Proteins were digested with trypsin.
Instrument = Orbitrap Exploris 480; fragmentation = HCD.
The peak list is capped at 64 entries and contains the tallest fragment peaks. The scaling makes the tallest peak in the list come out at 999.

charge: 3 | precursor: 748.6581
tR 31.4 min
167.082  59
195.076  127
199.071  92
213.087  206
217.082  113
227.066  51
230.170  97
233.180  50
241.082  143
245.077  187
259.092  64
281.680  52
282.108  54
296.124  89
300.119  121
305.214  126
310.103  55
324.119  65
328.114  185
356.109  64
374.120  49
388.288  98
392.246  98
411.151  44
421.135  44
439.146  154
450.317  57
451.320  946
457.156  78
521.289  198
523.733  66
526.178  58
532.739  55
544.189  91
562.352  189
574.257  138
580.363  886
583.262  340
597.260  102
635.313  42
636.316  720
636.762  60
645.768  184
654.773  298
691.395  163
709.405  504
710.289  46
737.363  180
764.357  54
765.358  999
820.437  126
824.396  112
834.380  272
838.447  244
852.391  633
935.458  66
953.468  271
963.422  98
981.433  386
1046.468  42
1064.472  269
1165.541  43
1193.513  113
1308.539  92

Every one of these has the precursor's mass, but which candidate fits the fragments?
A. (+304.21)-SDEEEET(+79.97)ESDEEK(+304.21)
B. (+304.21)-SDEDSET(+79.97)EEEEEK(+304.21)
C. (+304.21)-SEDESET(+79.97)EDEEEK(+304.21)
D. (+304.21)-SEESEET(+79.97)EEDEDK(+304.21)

Option C, (+304.21)-SEDESET(+79.97)EDEEEK(+304.21).

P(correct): 0.99
Peak annotations:
b4+	765.358
y1+	451.320
y2+	580.363
b3+	636.316
b5+	852.391
y3+	709.405
b6+	981.433
b5-H2O+	834.380
y5+	953.468
b7-H3PO4+	1064.472
y4+	838.447
b2+	521.289
y2-H2O+	562.352
internal-ED	245.077
a4+	737.363
y3-H2O+	691.395
internal-EE-H2O	241.082
y4-H2O+	820.437
intact tag	305.214
b8-H3PO4+	1193.513
internal-ES	217.082
a5+	824.396
b1+	392.246
b6-H2O+	963.422
internal-ES-H2O	199.071
b9-H3PO4+	1308.539
y5-H2O+	935.458
internal-EDE-H2O	356.109
internal-EE	259.092
y2-H2O++	281.680
internal-ED-H2O	227.066
internal-EDE	374.120